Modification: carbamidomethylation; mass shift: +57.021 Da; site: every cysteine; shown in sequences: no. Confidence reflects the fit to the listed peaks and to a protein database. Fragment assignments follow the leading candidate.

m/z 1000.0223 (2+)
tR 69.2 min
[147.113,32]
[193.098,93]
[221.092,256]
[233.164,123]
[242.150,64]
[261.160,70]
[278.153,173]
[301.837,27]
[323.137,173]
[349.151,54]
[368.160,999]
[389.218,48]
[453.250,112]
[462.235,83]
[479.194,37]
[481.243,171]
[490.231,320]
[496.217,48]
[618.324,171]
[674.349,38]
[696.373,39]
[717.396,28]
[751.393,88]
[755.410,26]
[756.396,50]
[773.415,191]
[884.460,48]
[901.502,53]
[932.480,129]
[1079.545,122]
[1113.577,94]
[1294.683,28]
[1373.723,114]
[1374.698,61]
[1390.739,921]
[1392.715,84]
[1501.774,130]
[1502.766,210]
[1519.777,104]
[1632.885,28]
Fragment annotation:
368.160: b3
1390.739: y12
490.231: y4
221.092: b2
1502.766: y13-NH3+i
278.153: y2
618.324: y5
481.243: b4
1501.774: y13-NH3
932.480: y8
233.164: FI-CO internal
1079.545: y9
1373.723: y12-NH3
453.250: a4
193.098: a2
751.393: y13-NH3(2+)
462.235: FTNV internal
261.160: FI internal
242.150: IQ internal
389.218: FIQ internal
674.349: PTIFTN internal
147.113: y1
717.396: y6
755.410: b13(2+)
First choice: GYFIQPTIFTNVKPDMK (confidence 0.99)
Chemical formula: C94H143N21O25S; Calculated monoisotopic mass: 1998.0285 Da; Share of listed intensity explained: 80%; Bond coverage: 11 of 16; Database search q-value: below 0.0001; Protein match: Aldehyde dehydrogenase (SMACR_08869, A0A8S8ZEQ2); Location: 376-392; Species: Sordaria macrospora; Neutral mass: 1998.030 Da; Order not fixed by the main ion series: G1-Y2, P6-I8, T10-N11, P14-D15

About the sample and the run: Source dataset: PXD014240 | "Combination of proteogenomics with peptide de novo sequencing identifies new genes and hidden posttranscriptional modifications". The sample was sourced from Sordaria macrospora. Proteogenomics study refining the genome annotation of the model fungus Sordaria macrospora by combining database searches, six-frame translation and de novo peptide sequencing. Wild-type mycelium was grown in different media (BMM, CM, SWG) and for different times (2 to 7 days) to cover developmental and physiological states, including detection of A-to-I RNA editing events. Sample details: strain: R19027 (wild type); genotype: wild type; genome: PRJNA391581; material: mycelium; time: 7 days; medium: BMM liquid medium; method: trypsin digestion, pH 8. The digesting enzyme was trypsin.